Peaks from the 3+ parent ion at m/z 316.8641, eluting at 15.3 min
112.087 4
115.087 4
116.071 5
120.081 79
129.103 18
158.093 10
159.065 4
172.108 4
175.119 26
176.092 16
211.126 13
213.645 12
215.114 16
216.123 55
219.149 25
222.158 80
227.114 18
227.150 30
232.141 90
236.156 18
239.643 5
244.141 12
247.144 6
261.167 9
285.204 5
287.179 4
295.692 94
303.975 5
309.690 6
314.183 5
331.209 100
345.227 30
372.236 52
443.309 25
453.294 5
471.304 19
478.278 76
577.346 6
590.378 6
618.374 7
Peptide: SRKVFVGR
Reliability: confident
PTMs: none | Elemental formula: C42H73N15O10 | From protein: TAR DNA-binding protein 43 (Tardbp, Q921F2) | Position in protein: 190-197
Fragment ions: 112.087 [immonium R-NH3], 120.081 [immonium F], 158.093 [y1-NH3], 175.119 [y1], 215.114 [y2-NH3], 219.149 [int(VF-CO)], 227.114 [b2-NH3], 227.150 [b4-H2O^2], 232.141 [y2], 236.156 [b4^2], 239.643 [y4^2], 244.141 [b2], 247.144 [int(VF)], 285.204 [int(RK)], 309.690 [b5^2], 314.183 [y3-NH3], 331.209 [y3], 372.236 [b3], 443.309 [a4], 453.294 [b4-H2O], 471.304 [b4], 478.278 [y4], 577.346 [y5], 590.378 [a5], 618.374 [b5]

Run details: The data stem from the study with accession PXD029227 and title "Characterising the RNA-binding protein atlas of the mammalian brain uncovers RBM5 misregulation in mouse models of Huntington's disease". The sample comes from Mus musculus. The sample: material: brain hemisphere dissociated cells; genotype: wild type (R6/2 littermate); treatment: UV cross-linked (254 nm); extract: oligo(dT) pull-down of RNA-bound peptides; method: Q Exactive HF, C18 nanoLC, DDA. Digest: trypsin. For these spectra the fragmentation method was HCD.